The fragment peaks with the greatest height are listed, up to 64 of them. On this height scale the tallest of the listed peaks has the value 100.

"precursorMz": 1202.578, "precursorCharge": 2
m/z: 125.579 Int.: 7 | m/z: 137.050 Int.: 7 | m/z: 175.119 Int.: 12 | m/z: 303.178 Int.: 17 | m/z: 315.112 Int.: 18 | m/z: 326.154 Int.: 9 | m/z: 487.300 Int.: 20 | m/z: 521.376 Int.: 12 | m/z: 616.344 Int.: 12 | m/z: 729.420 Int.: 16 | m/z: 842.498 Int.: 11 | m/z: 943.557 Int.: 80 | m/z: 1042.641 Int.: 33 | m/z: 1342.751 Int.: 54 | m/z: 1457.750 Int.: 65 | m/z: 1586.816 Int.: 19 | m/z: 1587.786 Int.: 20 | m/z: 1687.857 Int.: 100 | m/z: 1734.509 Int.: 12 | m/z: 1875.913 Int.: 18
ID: LTGPC[Carbamidomethyl]GMTEDGNEVTLIEAIQR
How sure: possible, 50%
Close rivals: LTGPC[Carbamidomethyl]GMTEDGNEVTLLEAIQR - possible, 50%
The sequence fits with Ile and with Leu.
Precursor neutral mass: 2403.141 Da
Ions assigned (first sequence): y1 175.119 | y2 303.178 | y4 487.300 | y5 616.344 | y6 729.420 | y7 842.498 | y8 943.557 | y9 1042.641 | y12 1342.751 | y13 1457.750 | y14 1586.816 | y15 1687.857 | y17 1875.913 | int GPC[Carbamidomethyl] 315.112

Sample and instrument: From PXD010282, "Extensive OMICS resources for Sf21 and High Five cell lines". Species in the dataset: Spodoptera frugiperda and Trichoplusia ni. Experimental condition: strain: High Five; material: cells; extract: tryptic peptides, high pH reversed-phase prefractionated; method: MaxQuant Andromeda peak list, HCD FTMS. Peptides were generated by digestion with trypsin. Fragment peaks have been charge-reduced to 1+ wherever their charge could be determined.